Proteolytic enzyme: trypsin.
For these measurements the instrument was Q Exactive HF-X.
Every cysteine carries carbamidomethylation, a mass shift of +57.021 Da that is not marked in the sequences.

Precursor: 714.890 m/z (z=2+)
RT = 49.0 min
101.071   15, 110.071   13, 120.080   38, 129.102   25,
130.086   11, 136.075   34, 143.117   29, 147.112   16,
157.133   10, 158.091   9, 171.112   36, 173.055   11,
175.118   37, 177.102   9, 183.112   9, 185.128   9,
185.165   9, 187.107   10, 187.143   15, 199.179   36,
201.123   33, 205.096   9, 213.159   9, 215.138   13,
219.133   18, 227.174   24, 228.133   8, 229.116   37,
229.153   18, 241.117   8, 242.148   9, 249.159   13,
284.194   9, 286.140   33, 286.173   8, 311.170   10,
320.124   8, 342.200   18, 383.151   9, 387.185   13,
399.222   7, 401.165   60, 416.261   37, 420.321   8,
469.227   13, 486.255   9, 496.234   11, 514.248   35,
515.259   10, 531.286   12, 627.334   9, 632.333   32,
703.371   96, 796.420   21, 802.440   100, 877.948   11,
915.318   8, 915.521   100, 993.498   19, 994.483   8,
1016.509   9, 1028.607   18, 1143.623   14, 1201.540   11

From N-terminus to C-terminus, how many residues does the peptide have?
14 residues long.

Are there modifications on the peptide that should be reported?
Yes, the peptide carries deamidation on N2.

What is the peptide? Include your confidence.
GN(+0.98)LDILVATDVAAR, probability 98%

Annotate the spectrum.
143.117 = internal VA-CO; 158.091 = y1-NH3; 171.112 = internal VA; 173.055 = b2; 175.118 = y1; 185.165 = internal LV-CO; 199.179 = internal IL-CO; 201.123 = internal N(+0.98)L-CO; 213.159 = internal LV; 227.174 = internal IL; 229.116 = internal N(+0.98)L; 242.148 = internal VAA; 284.194 = internal LVA; 286.140 = b3; 342.200 = internal LDI; 383.151 = b4-H2O; 387.185 = internal VATD; 401.165 = b4; 416.261 = y4; 486.255 = a5; 496.234 = b5-H2O; 514.248 = b5; 531.286 = y5; 627.334 = b6; 632.333 = y6; 703.371 = y7; 802.440 = y8; 915.521 = y9; 1028.607 = y10; 1143.623 = y11

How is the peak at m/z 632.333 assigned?
What appears at m/z 632.333 is y6, namely the last 6 residues (TDVAAR), charge 1+.

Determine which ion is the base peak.
The signal at m/z 802.440 is annotated y8: the last 8 residues (VATDVAAR), charge 1+.

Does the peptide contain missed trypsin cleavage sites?
Zero.

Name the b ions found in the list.
b2, b3, b4, b5 and b6.